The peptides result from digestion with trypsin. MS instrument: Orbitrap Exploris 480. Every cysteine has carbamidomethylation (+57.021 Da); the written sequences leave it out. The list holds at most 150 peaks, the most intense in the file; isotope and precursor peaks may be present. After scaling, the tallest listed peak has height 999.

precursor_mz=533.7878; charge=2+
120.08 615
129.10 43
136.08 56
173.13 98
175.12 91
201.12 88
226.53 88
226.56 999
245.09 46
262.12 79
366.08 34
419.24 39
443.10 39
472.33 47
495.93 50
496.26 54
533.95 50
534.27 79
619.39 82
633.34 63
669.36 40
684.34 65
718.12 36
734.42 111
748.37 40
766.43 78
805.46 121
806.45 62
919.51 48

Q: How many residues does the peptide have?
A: Peptide length = 9 residues.

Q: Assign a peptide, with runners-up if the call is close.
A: FNADFLALR
Conf.: near certain

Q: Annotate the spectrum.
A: 175.12 y1, 472.33 y4, 619.39 y5, 734.42 y6, 805.46 y7, 919.51 y8, 262.12 b2, 245.09 b2-NH3, 120.08 imm. F

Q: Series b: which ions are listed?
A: b2.